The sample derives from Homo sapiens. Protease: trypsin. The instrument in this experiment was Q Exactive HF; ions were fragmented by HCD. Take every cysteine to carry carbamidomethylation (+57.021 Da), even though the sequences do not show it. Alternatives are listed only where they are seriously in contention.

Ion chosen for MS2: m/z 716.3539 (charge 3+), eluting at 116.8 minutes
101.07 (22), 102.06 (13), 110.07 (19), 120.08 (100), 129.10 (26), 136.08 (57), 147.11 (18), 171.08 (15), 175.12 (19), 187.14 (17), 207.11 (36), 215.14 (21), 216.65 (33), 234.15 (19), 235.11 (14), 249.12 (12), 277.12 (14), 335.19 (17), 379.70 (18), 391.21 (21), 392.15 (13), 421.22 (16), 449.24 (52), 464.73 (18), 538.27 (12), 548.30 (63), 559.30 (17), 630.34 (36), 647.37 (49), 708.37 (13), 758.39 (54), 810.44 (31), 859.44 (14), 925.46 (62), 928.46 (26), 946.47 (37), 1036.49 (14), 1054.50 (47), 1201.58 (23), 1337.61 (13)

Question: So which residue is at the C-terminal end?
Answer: K, that is, lysine.

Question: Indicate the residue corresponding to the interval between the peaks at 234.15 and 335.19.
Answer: Spacing 101.04 -> threonine (T), residue mass 101.05.

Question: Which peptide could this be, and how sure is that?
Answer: SFRPAAQTSFEDYVVNTSK
How sure: 99%

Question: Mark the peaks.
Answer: 101.07 [Imm-Q]; 102.06 [Imm-E]; 120.08 [Imm-F]; 129.10 [y(1)-H2O]; 136.08 [Imm-Y]; 147.11 [y(1)]; 207.11 [a(2)]; 234.15 [y(2)]; 235.11 [b(2)]; 249.12 [FE-CO internal]; 277.12 [FE internal]; 335.19 [y(3)]; 379.70 [b(7)++]; 391.21 [b(3)]; 392.15 [FED internal]; 421.22 [b(8)-H2O++]; 449.24 [y(4)]; 464.73 [b(9)-H2O++]; 538.27 [b(10)-H2O++]; 548.30 [y(5)]; 559.30 [b(5)]; 630.34 [b(6)]; 647.37 [y(6)]; 758.39 [b(7)]; 810.44 [y(7)]; 859.44 [b(8)]; 925.46 [y(8)]; 928.46 [b(9)-H2O]; 946.47 [b(9)]; 1036.49 [y(9)-H2O]; 1054.50 [y(9)]; 1201.58 [y(10)]; 1337.61 [b(12)]

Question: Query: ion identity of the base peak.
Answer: The peak at m/z 120.08 comes from Imm-F, that is, the immonium ion of phenylalanine.

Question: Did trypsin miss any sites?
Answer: It has none.

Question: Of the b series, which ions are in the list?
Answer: b2, b3, b5, b6, b7, b8, b9 and b12.

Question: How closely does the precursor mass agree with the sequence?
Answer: We calculate m/z 716.3516, so the error is +3.2 ppm.